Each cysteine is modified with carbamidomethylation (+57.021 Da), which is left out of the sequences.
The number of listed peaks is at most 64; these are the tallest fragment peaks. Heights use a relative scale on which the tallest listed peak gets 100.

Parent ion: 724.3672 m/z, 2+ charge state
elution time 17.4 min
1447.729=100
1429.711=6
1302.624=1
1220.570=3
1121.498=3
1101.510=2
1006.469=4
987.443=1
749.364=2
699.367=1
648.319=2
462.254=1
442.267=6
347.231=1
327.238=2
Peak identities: {"y3+": 347.231, "y4+": 462.254, "y6+": 648.319, "y7+": 749.364, "y9+": 1006.469, "y10+": 1121.498, "y11+": 1220.570, "b3+": 327.238, "b4+": 442.267, "b6+": 699.367, "b10+": 1101.510, "y12-NH3+": 1302.624, "precursor+": 1447.729}
Proposed sequence: KVVDQETGEDLSK, probability 99%
Molecular formula: C60H102N16O25; Monoisotopic mass: 1446.7202 Da; Error: -0.2 ppm; Intensity explained: 95%; Cleavages seen: 7 of 12; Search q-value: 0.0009; From protein: Polyribonucleotide nucleotidyltransferase (pnp, B8GWZ0); Taxon: Caulobacter vibrioides; Specificity: one end was not made by the enzyme; Residues the ladder does not order: K1-V2, Q5-E6, G8-E9, L11-K13

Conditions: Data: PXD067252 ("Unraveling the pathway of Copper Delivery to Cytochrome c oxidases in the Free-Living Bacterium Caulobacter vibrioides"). Taxon: Caulobacter vibrioides NA1000. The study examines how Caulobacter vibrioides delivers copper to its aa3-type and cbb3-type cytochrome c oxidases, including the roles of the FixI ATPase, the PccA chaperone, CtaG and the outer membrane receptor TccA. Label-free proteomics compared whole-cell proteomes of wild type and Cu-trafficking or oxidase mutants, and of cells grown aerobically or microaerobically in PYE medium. Sample conditions: strain: NA1000; material: whole cells. Proteins were proteolysed with trypsin. Data acquired on timsTOF Pro.